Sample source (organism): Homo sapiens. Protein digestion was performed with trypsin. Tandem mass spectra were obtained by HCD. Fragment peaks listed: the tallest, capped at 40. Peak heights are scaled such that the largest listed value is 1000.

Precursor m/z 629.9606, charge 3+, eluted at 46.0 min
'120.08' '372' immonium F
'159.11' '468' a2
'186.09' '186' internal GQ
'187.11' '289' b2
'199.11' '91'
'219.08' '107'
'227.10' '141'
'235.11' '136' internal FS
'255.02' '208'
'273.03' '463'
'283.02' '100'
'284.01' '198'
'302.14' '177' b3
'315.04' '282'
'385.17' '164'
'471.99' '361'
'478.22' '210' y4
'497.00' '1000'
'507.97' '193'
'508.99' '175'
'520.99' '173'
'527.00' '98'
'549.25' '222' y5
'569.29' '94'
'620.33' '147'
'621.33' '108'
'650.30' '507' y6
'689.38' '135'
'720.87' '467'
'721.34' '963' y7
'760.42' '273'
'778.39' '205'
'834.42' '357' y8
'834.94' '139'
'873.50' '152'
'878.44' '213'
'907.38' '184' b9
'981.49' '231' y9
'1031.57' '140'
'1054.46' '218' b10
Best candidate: SVDFSADGQFLATASEDK
Probability: 90%
Modified residues: none | Calculated mass: 1886.8534 Da | Backbone bonds with an ion: 8 of 17 | Source protein: POC1 centriolar protein homolog B (POC1B, Q8TC44) | Protein positions: 107-124 | Protein's organism: Homo sapiens | Neutral mass: 1886.860 Da